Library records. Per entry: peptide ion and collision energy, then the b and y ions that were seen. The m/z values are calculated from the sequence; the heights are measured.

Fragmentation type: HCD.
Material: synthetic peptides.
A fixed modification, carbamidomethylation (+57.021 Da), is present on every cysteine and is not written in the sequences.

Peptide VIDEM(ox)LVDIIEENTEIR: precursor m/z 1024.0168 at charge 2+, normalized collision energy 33
(175.119 16) y1
(213.160 9) b2
(288.203 15) y2
(328.187 15) b3
(417.246 3) y3
(457.229 10) b4
(604.265 35) b5
(632.336 17) y5
(717.349 18) b6
(761.379 18) y6
(816.417 7) b7
(890.421 49) y7
(931.444 9) b8
(1003.505 62) y8
(1116.589 34) y9
(1231.616 100) y10
(1330.685 50) y11
(1443.769 22) y12
(1590.804 3) y13

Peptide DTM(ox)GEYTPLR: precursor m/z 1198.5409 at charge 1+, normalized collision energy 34
(175.119 79) y1
(385.256 77) y3
(486.303 15) y4
(550.181 15) b5
(649.367 100) y5
(778.409 11) y6
(814.292 6) b7
(835.431 32) y7
(1083.514 38) y9

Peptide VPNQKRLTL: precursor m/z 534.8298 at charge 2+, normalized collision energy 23
(197.128 4) b2
(233.150 1) y2
(311.171 2) b3
(362.217 2) b6++
(436.769 17) y7++
(439.230 3) b4
(469.283 13) b8++
(485.296 100) y8++
(502.335 4) y4
(630.430 5) y5
(723.426 2) b6
(758.488 3) y6
(872.531 13) y7
(969.584 3) y8

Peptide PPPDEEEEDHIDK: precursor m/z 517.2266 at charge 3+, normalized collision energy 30
(147.113 20) y1
(195.113 13) b2
(256.645 10) y4++
(262.140 21) y2
(314.158 8) y5++
(375.224 13) y3
(378.680 6) y6++
(407.193 13) b4
(512.283 21) y4
(536.235 24) b5
(588.228 10) b10++
(627.310 15) y5
(629.757 8) y10++
(665.278 20) b6
(678.284 86) y11++
(702.284 17) b12++
(726.810 100) y12++
(756.352 17) y6
(794.320 11) b7
(885.395 14) y7
(1014.437 6) y8
(1038.390 8) b9
(1143.480 6) y9
(1258.507 8) y10